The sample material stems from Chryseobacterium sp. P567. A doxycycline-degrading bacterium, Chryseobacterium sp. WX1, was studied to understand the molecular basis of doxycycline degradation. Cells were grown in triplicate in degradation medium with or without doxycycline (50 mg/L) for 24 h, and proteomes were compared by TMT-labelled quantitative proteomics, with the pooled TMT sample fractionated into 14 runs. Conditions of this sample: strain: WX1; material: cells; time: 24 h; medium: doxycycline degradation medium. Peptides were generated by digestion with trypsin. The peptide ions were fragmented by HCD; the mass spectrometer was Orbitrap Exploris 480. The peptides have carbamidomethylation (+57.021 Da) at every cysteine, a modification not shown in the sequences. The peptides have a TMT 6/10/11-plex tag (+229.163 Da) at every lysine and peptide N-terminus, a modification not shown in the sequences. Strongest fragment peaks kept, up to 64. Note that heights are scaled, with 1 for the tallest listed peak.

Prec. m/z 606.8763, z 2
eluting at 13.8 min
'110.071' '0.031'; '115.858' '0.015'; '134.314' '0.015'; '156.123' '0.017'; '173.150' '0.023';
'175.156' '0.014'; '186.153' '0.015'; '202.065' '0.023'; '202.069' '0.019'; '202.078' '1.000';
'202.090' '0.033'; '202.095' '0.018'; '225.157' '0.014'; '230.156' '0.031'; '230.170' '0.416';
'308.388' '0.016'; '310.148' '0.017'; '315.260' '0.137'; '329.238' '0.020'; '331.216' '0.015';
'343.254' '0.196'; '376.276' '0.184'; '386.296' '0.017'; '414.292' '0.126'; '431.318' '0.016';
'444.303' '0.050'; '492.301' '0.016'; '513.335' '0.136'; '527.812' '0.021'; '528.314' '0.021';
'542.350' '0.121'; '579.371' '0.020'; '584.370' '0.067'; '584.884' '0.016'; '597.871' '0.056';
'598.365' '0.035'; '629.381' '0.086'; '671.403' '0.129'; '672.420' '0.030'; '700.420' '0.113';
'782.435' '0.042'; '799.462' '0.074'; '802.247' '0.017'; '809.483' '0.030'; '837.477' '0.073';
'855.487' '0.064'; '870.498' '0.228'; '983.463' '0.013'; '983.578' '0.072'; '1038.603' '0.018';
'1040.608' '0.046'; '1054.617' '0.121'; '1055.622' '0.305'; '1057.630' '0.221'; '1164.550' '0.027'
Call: IAQSAHK (confidence 99%)
Molecular formula: C48[13C]8H95N13[15N]2O14
Theoretical neutral mass: 1211.7392 Da
Precursor mass error: -1.0 ppm
Bond coverage: 6 of 6
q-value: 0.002
Measured neutral mass: 1211.738 Da
Specificity: one end was not made by the enzyme
Stretches of unproven order: none
What each peak is: tag ion = 230.170, y6 = 870.498, b1 = 343.254, y1 = 376.276, a1 = 315.260, y2 = 513.335, y4 = 671.403, b2 = 414.292, b3 = 542.350, b5 = 700.420, b4 = 629.381, y5 = 799.462, b6 = 837.477, y3 = 584.370, precursor-H2O++ = 597.871, y5-NH3 = 782.435, precursor-NH3++ = 598.365, immonium H = 110.071, a5 = 672.420, a6 = 809.483, a2 = 386.296